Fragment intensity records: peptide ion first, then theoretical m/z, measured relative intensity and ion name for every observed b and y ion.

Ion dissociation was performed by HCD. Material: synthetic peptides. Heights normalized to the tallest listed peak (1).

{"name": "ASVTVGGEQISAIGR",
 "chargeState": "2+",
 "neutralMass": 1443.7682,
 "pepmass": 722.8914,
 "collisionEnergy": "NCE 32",
 "mz": [159.08, 175.12, 232.14, 258.14, 345.22, 359.19, 416.26, 458.26, 503.29, 543.80, 594.32, 616.38, 744.44, 873.48, 930.50, 987.52, 1086.59, 1187.64],
 "intensity": [0.040, 0.030, 0.120, 0.060, 0.050, 0.140, 0.050, 0.020, 0.180, 0.030, 0.010, 0.090, 0.100, 0.050, 0.210, 1.000, 0.230, 0.160],
 "annotation": ["b2", "y1", "y2", "b3", "y3", "b4", "y4", "b5", "y5", "y11 2+", "y12 2+", "y6", "y7", "y8", "y9", "y10", "y11", "y12"]}

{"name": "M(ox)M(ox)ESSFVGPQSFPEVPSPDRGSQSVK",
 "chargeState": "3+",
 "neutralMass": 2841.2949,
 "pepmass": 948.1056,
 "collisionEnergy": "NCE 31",
 "mz": [147.11, 295.08, 381.22, 424.12, 511.15, 579.30, 628.83, 741.88, 745.25, 761.43, 815.42, 844.32, 901.34, 971.49, 973.51, 1000.00, 1049.53, 1060.54, 1123.07, 1157.59, 1166.58, 1256.66, 1385.70, 1482.75],
 "intensity": [0.138, 0.379, 0.069, 0.172, 0.172, 0.345, 0.138, 0.414, 0.069, 0.172, 0.103, 0.069, 0.103, 0.241, 0.103, 0.483, 0.172, 0.069, 0.069, 1.000, 0.069, 0.138, 0.069, 0.689],
 "annotation": ["y1", "b2", "y7 2+", "b3", "b4", "y11 2+", "y12 2+", "y14 2+", "b6", "y7", "y15 2+", "b7", "b8", "y18 2+", "y9", "y19 2+", "y20 2+", "y10", "y21 2+", "y11", "y22 2+", "y12", "y13", "y14"]}

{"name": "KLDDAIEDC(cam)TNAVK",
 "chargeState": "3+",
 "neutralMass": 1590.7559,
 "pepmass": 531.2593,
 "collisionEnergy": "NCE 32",
 "mz": [147.11, 242.19, 246.18, 317.22, 346.67, 357.21, 393.21, 404.19, 431.26, 472.24, 532.31, 543.28, 656.36, 673.80, 692.34, 785.40, 807.37, 900.43, 936.41],
 "intensity": [0.180, 0.020, 0.100, 0.090, 0.070, 0.120, 0.010, 0.020, 0.160, 0.160, 0.340, 1.000, 0.570, 0.040, 0.290, 0.100, 0.550, 0.090, 0.360],
 "annotation": ["y1", "b2", "y2", "y3", "y6 2+", "b3", "b7 2+", "y7 2+", "y4", "b4", "y5", "b5", "b6", "b12 2+", "y6", "b7", "y7", "b8", "y8"]}

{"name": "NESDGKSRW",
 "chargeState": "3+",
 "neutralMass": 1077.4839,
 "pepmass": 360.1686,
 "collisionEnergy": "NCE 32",
 "mz": [205.10, 244.09, 288.67, 317.18, 361.20, 374.69, 418.21, 448.23, 576.33, 633.35, 748.37, 835.41],
 "intensity": [0.060, 0.020, 0.060, 0.530, 0.080, 0.210, 0.170, 1.000, 0.100, 0.240, 0.060, 0.020],
 "annotation": ["y1", "b2", "y4 2+", "y5 2+", "y2", "y6 2+", "y7 2+", "y3", "y4", "y5", "y6", "y7"]}

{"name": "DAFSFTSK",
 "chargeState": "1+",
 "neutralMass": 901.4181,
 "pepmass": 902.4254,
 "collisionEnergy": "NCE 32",
 "mz": [147.11, 187.07, 234.14, 334.14, 335.19, 421.17, 482.26, 568.24, 569.29, 669.29, 716.36, 787.40],
 "intensity": [0.172, 0.202, 0.485, 0.545, 1.000, 0.525, 0.565, 0.081, 0.535, 0.121, 0.333, 0.162],
 "annotation": ["y1", "b2", "y2", "b3", "y3", "b4", "y4", "b5", "y5", "b6", "y6", "y7"]}

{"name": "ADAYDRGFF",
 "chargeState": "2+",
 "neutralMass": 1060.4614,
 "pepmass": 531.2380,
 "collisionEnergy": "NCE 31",
 "mz": [166.09, 187.07, 258.11, 313.15, 375.16, 402.69, 526.28, 641.30, 749.32, 804.37, 875.40, 896.39, 990.43],
 "intensity": [0.530, 0.830, 0.280, 0.040, 0.160, 0.050, 0.220, 0.850, 0.100, 0.930, 1.000, 0.200, 0.360],
 "annotation": ["y1", "b2", "b3", "y2", "b7 2+", "y6 2+", "y4", "y5", "b7", "y6", "y7", "b8", "y8"]}

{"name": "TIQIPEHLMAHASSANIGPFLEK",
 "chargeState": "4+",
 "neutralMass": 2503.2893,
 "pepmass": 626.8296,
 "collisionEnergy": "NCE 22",
 "mz": [147.11, 215.14, 317.18, 343.20, 345.69, 402.24, 567.95, 608.31, 617.33, 624.65, 633.36, 683.68, 690.38, 721.38, 764.06, 794.40, 803.47, 851.42, 907.96, 936.48, 1025.01],
 "intensity": [0.030, 0.515, 0.091, 0.121, 0.121, 0.061, 0.091, 0.121, 0.091, 0.030, 0.364, 0.273, 0.576, 0.273, 1.000, 0.121, 0.030, 0.788, 0.121, 0.061, 0.242],
 "annotation": ["y1", "b2", "y5 2+", "b3", "y6 2+", "y7 2+", "b16 3+", "y17 3+", "y12 2+", "b18 3+", "y5", "y19 3+", "y6", "y14 2+", "y21 3+", "b15 2+", "y7", "b16 2+", "b17 2+", "b18 2+", "y19 2+"]}

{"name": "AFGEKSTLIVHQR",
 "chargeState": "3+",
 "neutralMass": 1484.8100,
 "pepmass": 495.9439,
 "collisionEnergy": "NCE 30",
 "mz": [175.12, 219.11, 220.62, 270.16, 276.13, 303.18, 326.70, 383.24, 405.18, 440.24, 477.28, 539.30, 541.33, 592.33, 605.85, 620.30, 634.36, 652.39, 707.89, 721.35, 765.47, 834.44, 866.52, 947.52, 953.55, 1046.59],
 "intensity": [0.110, 0.190, 0.310, 0.280, 0.060, 0.230, 0.090, 0.050, 0.040, 0.940, 0.100, 1.000, 0.220, 0.020, 0.060, 0.030, 0.710, 0.450, 0.180, 0.190, 0.130, 0.460, 0.120, 0.180, 0.220, 0.030],
 "annotation": ["y1", "b2", "y3 2+", "y4 2+", "b3", "y2", "y5 2+", "y6 2+", "b4", "y3", "y8 2+", "y4", "y9 2+", "b11 2+", "y10 2+", "b6", "y11 2+", "y5", "y12 2+", "b7", "y6", "b8", "y7", "b9", "y8", "b10"]}

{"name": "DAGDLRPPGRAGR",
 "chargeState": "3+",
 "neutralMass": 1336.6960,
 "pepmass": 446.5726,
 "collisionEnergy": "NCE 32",
 "mz": [175.12, 187.07, 244.09, 303.18, 307.18, 355.71, 359.12, 490.30, 518.27, 547.81, 576.32, 582.30, 611.84, 613.35, 628.30, 710.41],
 "intensity": [0.138, 0.448, 0.103, 0.138, 0.103, 1.000, 0.103, 0.517, 0.034, 0.103, 0.448, 0.034, 0.034, 0.034, 0.103, 0.103],
 "annotation": ["y1", "b2", "b3", "y3", "y6 2+", "y7 2+", "b4", "y9 2+", "b10 2+", "y10 2+", "y11 2+", "b12 2+", "y12 2+", "y6", "b6", "y7"]}

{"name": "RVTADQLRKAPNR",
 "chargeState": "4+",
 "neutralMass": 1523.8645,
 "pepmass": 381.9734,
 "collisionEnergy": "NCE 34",
 "mz": [175.12, 179.12, 193.61, 229.13, 256.18, 285.52, 289.16, 293.18, 328.20, 357.22, 366.54, 371.23, 380.56, 386.21, 390.22, 427.77, 428.26, 456.93, 457.25, 470.77, 491.80, 534.82, 543.29, 549.31, 570.34, 584.83, 585.35, 635.35, 671.35, 684.89],
 "intensity": [0.480, 0.020, 0.580, 0.070, 0.690, 0.020, 0.360, 0.020, 0.040, 0.750, 0.030, 0.370, 0.120, 1.000, 0.010, 0.520, 0.560, 0.010, 0.200, 0.070, 0.530, 0.230, 0.360, 0.480, 0.030, 0.200, 0.200, 0.040, 0.030, 0.010],
 "annotation": ["y1", "b3 2+", "y3 2+", "y4 2+", "b2", "y7 3+", "y2", "y5 2+", "y8 3+", "b3", "y9 3+", "y6 2+", "b10 3+", "y3", "y10 3+", "y7 2+", "b4", "y12 3+", "y4", "b8 2+", "y8 2+", "b9 2+", "b5", "y9 2+", "b10 2+", "y10 2+", "y5", "y11 2+", "b6", "y12 2+"]}

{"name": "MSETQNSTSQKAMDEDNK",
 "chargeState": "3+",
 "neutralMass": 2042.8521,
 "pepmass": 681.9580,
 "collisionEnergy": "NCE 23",
 "mz": [219.08, 261.16, 677.30, 734.32, 770.32, 798.35, 848.88, 913.40, 956.91],
 "intensity": [0.250, 0.083, 0.167, 0.250, 0.083, 0.250, 0.667, 0.667, 1.000],
 "annotation": ["b2", "y2", "y12 2+", "y13 2+", "b14 2+", "y14 2+", "y15 2+", "y16 2+", "y17 2+"]}